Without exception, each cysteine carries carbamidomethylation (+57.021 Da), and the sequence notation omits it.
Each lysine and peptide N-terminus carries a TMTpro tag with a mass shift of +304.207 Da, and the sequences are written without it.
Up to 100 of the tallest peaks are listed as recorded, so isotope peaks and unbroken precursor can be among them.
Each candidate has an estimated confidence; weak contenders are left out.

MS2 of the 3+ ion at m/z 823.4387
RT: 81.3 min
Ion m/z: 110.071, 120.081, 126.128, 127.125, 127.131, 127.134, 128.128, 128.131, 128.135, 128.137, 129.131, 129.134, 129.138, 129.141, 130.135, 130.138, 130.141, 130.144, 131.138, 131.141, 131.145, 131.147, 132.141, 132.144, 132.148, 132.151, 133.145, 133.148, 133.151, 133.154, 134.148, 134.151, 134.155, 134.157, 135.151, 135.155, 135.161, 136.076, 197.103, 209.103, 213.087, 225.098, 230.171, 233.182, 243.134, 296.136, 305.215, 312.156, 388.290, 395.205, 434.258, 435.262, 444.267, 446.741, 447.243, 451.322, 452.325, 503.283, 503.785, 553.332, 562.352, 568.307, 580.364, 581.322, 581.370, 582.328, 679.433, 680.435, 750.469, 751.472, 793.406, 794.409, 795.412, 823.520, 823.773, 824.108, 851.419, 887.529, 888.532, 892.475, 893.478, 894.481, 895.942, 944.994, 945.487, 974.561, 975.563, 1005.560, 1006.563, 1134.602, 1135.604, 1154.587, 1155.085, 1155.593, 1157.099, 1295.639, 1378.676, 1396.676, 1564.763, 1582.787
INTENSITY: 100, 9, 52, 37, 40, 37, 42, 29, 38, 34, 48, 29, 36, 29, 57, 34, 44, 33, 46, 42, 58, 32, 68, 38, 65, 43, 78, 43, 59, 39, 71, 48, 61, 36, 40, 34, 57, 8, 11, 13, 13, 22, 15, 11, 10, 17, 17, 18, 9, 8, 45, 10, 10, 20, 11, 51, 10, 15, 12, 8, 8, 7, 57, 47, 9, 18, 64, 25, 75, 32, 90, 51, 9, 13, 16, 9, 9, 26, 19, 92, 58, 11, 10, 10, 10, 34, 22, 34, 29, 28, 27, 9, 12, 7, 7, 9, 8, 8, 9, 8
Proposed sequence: EFPDVLECTVSHAVEK (99%)
Calculated monoisotopic mass: 2467.2914 Da | Share of listed intensity explained: 91% | Protein match: Glutamate--cysteine ligase regulatory subunit (GCLM, P48507) | Organism: Homo sapiens | Precursor neutral mass: 2467.294 Da | Order not fixed by the main ion series: P3-D4, C8-V10
Fragment assignments: Imm-H = 110.071 | Imm-F = 120.081 | reporter ion = 126.128 | reporter ion = 127.125 | reporter ion = 127.131 | reporter ion = 127.134 | reporter ion = 128.128 | reporter ion = 128.131 | reporter ion = 128.135 | reporter ion = 128.137 | reporter ion = 129.131 | reporter ion = 129.134 | reporter ion = 129.138 | reporter ion = 129.141 | reporter ion = 130.135 | reporter ion = 130.138 | reporter ion = 130.141 | reporter ion = 130.144 | reporter ion = 131.138 | reporter ion = 131.141 | reporter ion = 131.145 | reporter ion = 131.147 | reporter ion = 132.141 | reporter ion = 132.144 | reporter ion = 132.148 | reporter ion = 132.151 | reporter ion = 133.145 | reporter ion = 133.148 | reporter ion = 133.151 | reporter ion = 133.154 | reporter ion = 134.148 | reporter ion = 134.151 | reporter ion = 134.155 | reporter ion = 134.157 | reporter ion = 135.151 | reporter ion = 135.155 | reporter ion = 135.161 | internal-SH-CO = 197.103 | internal-HA = 209.103 | internal-PD = 213.087 | internal-SH = 225.098 | internal-LE = 243.134 | internal-SHA = 296.136 | cleaved tag = 305.215 | internal-PDV = 312.156 | internal-VSHA = 395.205 | b1 = 434.258 | b1 M+1 = 435.262 | y5^2 = 444.267 | y1 = 451.322 | y1 M+1 = 452.325 | a2 = 553.332 | y2-H2O = 562.352 | y2 = 580.364 | b2 = 581.322 | y2 M+1 = 581.370 | b2 M+1 = 582.328 | y3 = 679.433 | y3 M+1 = 680.435 | y4 = 750.469 | y4 M+1 = 751.472 | b4 = 793.406 | b4 M+1 = 794.409 | b4 M+2 = 795.412 | y5 = 887.529 | y5 M+1 = 888.532 | b5 = 892.475 | b5 M+1 = 893.478 | b5 M+2 = 894.481 | y6 = 974.561 | y6 M+1 = 975.563 | b6 = 1005.560 | b6 M+1 = 1006.563 | b7 = 1134.602 | b7 M+1 = 1135.604

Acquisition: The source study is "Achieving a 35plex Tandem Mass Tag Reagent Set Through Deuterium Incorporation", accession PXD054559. The analysed material came from Homo sapiens. Recorded for this sample: material: cells. Digestion of the proteins employed trypsin. Tandem mass spectra were obtained by HCD.